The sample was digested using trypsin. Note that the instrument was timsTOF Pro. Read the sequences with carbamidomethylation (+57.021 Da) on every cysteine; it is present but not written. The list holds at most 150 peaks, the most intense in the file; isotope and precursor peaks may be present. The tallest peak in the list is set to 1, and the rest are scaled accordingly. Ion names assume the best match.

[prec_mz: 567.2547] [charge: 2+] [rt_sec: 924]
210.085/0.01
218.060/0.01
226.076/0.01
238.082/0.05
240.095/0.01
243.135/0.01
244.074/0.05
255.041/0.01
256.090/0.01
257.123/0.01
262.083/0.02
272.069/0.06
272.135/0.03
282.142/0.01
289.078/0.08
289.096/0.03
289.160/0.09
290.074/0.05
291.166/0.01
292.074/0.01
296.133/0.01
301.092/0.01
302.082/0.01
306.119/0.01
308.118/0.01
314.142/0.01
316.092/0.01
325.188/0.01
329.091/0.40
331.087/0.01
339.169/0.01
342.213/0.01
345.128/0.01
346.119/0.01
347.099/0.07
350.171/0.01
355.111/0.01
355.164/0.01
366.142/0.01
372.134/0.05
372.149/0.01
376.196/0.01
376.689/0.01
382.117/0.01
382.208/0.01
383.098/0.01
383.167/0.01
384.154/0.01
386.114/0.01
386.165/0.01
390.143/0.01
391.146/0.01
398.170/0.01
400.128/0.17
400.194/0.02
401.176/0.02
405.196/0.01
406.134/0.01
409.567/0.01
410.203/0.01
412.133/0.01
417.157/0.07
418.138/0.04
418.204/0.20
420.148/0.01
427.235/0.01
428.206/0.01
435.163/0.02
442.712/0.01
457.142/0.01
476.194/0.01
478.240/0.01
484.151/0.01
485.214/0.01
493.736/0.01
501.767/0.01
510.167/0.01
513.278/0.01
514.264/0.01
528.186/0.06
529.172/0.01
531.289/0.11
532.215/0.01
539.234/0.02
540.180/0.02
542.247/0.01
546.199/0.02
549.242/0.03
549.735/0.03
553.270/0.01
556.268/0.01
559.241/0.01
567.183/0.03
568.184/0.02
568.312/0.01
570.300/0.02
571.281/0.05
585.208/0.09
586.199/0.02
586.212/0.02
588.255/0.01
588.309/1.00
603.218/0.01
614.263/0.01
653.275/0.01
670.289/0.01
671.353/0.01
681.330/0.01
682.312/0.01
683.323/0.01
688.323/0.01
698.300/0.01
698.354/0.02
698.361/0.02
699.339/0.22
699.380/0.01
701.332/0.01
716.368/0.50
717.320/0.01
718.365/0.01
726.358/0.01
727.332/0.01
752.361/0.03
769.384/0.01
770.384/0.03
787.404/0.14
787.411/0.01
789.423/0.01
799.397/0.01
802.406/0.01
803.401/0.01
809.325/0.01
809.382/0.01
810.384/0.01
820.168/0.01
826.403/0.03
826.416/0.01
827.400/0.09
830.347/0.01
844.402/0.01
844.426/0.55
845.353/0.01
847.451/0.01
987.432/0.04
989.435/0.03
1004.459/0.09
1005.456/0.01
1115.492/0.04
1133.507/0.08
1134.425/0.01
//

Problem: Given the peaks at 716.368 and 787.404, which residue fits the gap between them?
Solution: The interval measures 71.036 and matches alanine (A), residue mass 71.037.

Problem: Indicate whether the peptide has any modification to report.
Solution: None.

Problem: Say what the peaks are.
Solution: {"289.160": "y2 +NR", "418.204": "y3 +E", "531.289": "y4 +L", "588.309": "y5 +G", "716.368": "y6 +Q", "787.404": "y7 +A", "844.426": "y8 +G", "1004.459": "y9 +C", "347.099": "b3 +ECG", "418.138": "b4 +A", "546.199": "b5 +Q", "603.218": "b6 +G", "272.135": "y2-NH3", "400.194": "y3-H2O", "401.176": "y3-NH3", "513.278": "y4-H2O", "514.264": "y4-NH3", "570.300": "y5-H2O", "571.281": "y5-NH3", "698.361": "y6-H2O", "699.339": "y6-NH3", "350.171": "y6-NH3^2", "770.384": "y7-NH3", "826.416": "y8-H2O", "827.400": "y8-NH3", "987.432": "y9-NH3", "272.069": "b2-H2O", "329.091": "b3-H2O", "400.128": "b4-H2O", "528.186": "b5-H2O", "529.172": "b5-NH3", "585.208": "b6-H2O", "262.083": "a2", "390.143": "a4", "218.060": "int. CG", "243.135": "int. LE", "257.123": "int. GAQ", "289.096": "int. CGA", "417.157": "int. CGAQ", "586.212": "b6-H2O 13C", "1005.456": "y9 13C"}

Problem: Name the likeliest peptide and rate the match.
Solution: {"ECGAQGLENR": 0.99}

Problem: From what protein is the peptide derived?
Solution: Beta/gamma crystallin family protein (CCNA_01076, A0A0H3C6F3), residues 77 to 86.

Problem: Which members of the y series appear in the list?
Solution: y2, y3, y4, y5, y6, y7, y8 and y9.

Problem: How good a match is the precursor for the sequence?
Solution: The computed m/z is 567.2538; the error is therefore +1.5 ppm.